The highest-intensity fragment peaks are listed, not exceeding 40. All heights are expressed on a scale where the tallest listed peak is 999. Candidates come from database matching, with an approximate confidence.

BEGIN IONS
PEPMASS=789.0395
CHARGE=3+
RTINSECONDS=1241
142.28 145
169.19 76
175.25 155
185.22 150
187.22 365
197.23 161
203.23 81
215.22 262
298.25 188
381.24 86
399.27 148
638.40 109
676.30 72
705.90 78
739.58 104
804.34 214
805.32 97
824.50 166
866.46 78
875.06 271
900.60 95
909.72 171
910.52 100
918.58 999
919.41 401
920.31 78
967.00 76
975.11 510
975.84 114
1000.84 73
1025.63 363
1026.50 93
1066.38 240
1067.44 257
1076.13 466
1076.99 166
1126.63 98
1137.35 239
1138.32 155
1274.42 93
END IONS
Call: LTTTLSTNQMHAFDQNNC[Carbamidomethyl]LR (very strong)
Formula: C97H157N31O34S2
Precursor error: +0.7 ppm
Cleavages seen: 13 of 19
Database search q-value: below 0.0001
Species: Drosophila melanogaster
Measured neutral mass: 2364.097 Da
Order not shown by the fragments: N8-M10, F13-D14, N16-L19
Annotated peaks:
* 175.25 = y1
* 676.30 = y5
* 804.34 = y6
* 1066.38 = y8
* 1137.35 = y9
* 1274.42 = y10
* 824.50 = y13++
* 875.06 = y14++
* 918.58 = y15++
* 975.11 = y16++
* 1025.63 = y17++
* 1076.13 = y18++
* 1126.63 = y19++
* 215.22 = b2
* 197.23 = b2-H2O
* 298.25 = b3-H2O
* 399.27 = b4-H2O
* 187.22 = a2
* 1067.44 = y18-NH3++ or y18-H2O++
* 805.32 = y6 isotope
* 1138.32 = y9 isotope

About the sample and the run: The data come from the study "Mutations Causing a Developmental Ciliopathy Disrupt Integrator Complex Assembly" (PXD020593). Organisms in this study: Drosophila melanogaster and Homo sapiens. The sample: strain: S2. The digesting enzyme was trypsin. Spectrometer: Orbitrap Fusion. Fragment m/z values are accurate only to about 0.5.